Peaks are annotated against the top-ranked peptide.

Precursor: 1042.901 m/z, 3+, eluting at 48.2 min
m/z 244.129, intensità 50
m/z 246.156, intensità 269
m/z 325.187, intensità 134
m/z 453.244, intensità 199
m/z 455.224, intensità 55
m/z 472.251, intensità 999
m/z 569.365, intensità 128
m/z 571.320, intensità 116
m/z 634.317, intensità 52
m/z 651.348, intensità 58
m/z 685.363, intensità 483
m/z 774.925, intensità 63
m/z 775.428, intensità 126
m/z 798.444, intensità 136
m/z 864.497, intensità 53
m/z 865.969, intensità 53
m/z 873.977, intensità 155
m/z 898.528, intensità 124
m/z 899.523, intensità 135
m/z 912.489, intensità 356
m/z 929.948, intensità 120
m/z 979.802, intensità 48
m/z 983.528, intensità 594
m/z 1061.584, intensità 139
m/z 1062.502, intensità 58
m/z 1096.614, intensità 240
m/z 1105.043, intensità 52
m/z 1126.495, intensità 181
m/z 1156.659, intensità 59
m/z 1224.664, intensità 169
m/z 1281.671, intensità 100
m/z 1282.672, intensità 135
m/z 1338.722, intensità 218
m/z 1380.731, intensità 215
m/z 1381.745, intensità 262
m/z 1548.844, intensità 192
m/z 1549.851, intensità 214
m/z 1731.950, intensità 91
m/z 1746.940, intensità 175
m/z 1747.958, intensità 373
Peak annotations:
y4	472.251
y9	983.528
y6	685.363
y8	912.489
y2	246.156
b12 iso1	1381.745
y10	1096.614
y12	1338.722
b12	1380.731
y14 iso1	1549.851
int. PINQ	453.244
y14	1548.844
y16	1746.940
b10	1224.664
y16^2+	873.977
b9	1061.584
y7	798.444
b8 iso1	899.523
b11 iso1	1282.672
int. PIN	325.187
b5	569.365
b8	898.528
y5	571.320
b11	1281.671
y14^2+	774.925
int. PTPINQ	651.348
y4-NH3	455.224
int. DK	244.129
Candidate peptides:
  ILDKVTVEYYGVPTPINQLANINVPEAR, very strong
Modifications: none
Formula: C142H228N36O43
Theoretical neutral mass: 3125.6761 Da
Share of listed intensity explained: 83%
Bonds covered: 16 of 27
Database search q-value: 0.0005
Source protein: Ribosome-recycling factor (frr, L7VNV3)
Protein positions: 35-62
Organism: Thermoclostridium stercorarium
Neutral mass: 3125.681 Da
Stretches of unproven order: I1-V5, T6-E8, P13-T14, P15-I16, N17-Q18, P25-E26, A27-R28

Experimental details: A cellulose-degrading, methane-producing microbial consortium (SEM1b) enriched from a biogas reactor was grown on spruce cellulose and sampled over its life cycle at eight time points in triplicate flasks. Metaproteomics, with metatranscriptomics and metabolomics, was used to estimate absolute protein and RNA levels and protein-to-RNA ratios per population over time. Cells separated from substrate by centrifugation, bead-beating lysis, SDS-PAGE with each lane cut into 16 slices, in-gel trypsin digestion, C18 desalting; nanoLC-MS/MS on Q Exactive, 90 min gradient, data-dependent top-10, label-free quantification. The sample: organism: SEM1b microbial consortium (Ruminiclostridium thermocellum, Coprothermobacter proteolyticus, Methanothermobacter thermautotrophicus and others); material: cells from culture; medium: spruce cellulose medium; time: 13 h. Proteolysis: trypsin. The instrument was Q Exactive, and the fragmentation method was HCD.